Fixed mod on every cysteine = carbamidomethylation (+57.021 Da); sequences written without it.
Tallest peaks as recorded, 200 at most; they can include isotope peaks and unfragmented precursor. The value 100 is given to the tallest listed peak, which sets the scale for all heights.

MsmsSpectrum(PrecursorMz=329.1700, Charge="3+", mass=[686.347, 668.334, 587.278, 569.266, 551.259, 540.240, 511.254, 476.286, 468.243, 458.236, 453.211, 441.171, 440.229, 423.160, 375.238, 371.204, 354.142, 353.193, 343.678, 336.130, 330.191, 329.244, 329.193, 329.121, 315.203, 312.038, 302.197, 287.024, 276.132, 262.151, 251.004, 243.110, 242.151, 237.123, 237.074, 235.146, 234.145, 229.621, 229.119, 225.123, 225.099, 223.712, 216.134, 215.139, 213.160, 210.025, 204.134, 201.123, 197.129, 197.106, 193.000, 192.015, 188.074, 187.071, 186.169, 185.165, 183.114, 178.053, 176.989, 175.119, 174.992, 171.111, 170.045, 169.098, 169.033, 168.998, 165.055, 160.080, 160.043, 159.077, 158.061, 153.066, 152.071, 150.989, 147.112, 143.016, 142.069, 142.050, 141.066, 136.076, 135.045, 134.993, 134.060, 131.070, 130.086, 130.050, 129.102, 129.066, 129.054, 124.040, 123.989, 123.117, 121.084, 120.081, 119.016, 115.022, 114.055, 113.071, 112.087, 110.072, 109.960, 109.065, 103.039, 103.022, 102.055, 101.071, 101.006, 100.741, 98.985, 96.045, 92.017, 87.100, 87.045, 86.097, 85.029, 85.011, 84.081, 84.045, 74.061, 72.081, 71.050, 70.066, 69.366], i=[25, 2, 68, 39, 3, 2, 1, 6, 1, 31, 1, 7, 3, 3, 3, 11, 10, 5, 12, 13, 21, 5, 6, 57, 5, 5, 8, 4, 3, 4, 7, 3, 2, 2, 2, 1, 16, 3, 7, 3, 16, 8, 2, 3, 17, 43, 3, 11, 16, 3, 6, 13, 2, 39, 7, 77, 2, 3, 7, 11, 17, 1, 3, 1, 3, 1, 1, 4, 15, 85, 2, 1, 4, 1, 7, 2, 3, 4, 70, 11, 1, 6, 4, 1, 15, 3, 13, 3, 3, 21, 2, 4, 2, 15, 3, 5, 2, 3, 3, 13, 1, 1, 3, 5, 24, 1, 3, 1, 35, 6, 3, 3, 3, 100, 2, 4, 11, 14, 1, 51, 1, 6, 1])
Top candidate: GELVESHSK (99%)
Modified residues: none
Formula: C41H68N12O16
Monoisotopic mass: 984.4876 Da
Precursor mass error: +0.6 ppm
Share of listed intensity explained: 57%
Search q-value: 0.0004
Protein match: Elongation factor 3A (YEF3, P16521)
Taxon: Saccharomyces cerevisiae
Annotation: imm(V) = 72.08 | y1²⁺ = 74.06 | imm(E-H2O) = 84.05 | imm(K-NH3) = 84.08 | imm(L/I) = 86.10 | imm(L/I) iso1 = 87.10 | imm(E) = 102.06 | imm(H) = 110.07 | y1-H2O = 129.10 | y1-NH3 = 130.09 | y1 = 147.11 | a2 = 159.08 | a2 iso1 = 160.08 | internal LV-CO = 185.17 | internal LV-CO iso1 = 186.17 | b2 = 187.07 | b2 iso1 = 188.07 | internal VE-CO = 201.12 | internal LV = 213.16 | y2-H2O = 216.13 | internal SH = 225.10 | internal VE = 229.12 | y2 = 234.15 | y2 iso1 = 235.15 | internal ESH-H2O = 336.13 | y6²⁺ = 343.68 | y3-H2O = 353.19 | internal ESH = 354.14 | y3 = 371.20 | y4-H2O = 440.23 | internal ESHS = 441.17 | internal VESH = 453.21 | y4 = 458.24 | y5-H2O = 569.27 | y5 = 587.28 | y6-H2O = 668.33 | y6 = 686.35

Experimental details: Species in the dataset: Chlamydomonas reinhardtii and Saccharomyces cerevisiae. Experimental condition: material: cell lysate; medium: full medium with 2% glucose; extract: GFP-Trap co-immunoprecipitation, on-bead tryptic digest. enzyme=trypsin. Measured on Q Exactive HF. Where isotope peaks gave a fragment's charge, it was converted to its singly charged m/z.